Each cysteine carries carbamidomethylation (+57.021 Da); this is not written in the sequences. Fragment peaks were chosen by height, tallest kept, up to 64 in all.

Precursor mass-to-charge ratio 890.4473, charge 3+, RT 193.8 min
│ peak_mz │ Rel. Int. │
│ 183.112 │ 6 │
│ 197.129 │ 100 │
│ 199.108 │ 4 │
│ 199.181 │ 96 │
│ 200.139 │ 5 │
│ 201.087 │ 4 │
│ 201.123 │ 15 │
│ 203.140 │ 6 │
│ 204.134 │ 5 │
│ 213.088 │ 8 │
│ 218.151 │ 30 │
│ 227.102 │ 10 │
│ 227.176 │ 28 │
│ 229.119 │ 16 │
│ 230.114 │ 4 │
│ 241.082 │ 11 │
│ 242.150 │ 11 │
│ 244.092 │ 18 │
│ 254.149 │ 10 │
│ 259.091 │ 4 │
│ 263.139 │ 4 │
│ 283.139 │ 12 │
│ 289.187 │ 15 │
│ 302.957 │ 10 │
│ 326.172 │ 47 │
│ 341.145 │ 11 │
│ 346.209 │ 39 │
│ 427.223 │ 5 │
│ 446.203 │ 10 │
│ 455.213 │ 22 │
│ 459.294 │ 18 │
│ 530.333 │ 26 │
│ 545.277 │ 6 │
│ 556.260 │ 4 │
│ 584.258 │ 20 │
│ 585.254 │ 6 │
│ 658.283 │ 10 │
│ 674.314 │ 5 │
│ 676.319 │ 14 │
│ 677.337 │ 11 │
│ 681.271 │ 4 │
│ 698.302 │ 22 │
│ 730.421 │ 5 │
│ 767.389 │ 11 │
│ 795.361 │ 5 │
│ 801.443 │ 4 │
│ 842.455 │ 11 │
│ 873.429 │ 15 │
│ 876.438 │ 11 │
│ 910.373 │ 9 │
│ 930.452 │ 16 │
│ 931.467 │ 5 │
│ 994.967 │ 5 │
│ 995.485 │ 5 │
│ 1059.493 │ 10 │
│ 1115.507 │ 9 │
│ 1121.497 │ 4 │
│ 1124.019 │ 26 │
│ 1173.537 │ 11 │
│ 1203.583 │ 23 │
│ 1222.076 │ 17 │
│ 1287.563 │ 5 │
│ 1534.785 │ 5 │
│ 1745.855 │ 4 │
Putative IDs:
1. IIPVEEENPDFWNREAAEALGAAK 99%
Modified residues: none | Formula: C119H181N31O39 | Calculated mass: 2668.3133 Da | Mass error: +2.5 ppm | Explained intensity: 75% | Protein match: Alkaline phosphatase, placental type (ALPP, P05187) | Taxon: Homo sapiens | Observed mass: 2668.320 Da | Order not shown by the fragments: P9-D10, F11-E15, A17-E18, A23-K24
Ion assignments: 197.129: PV internal, 199.181: a2, 200.139: y2-H2O, 201.087: EA internal, 201.123: y2-NH3, 213.088: PD internal, 218.151: y2, 227.176: b2, 229.119: VE internal, 241.082: EE-H2O internal, 242.150: ALG internal, 244.092: EN internal, 259.091: EE internal, 289.187: y3, 326.172: PVE internal, 341.145: ENP internal, 346.209: y4, 455.213: PVEE internal, 459.294: y5, 530.333: y6, 584.258: PVEEE internal, 698.302: PVEEEN internal, 730.421: y8, 767.389: y14++, 801.443: y9, 873.429: y16++, 930.452: y17++, 994.967: y18++, 1059.493: y19++, 1115.507: y20-NH3++, 1124.019: y20++, 1173.537: y21++, 1222.076: y22++, 1745.855: y16

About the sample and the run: Taxon: Homo sapiens. Conditions of this sample: material: cell line; strain: OVCAR5. Fragmentation used: HCD.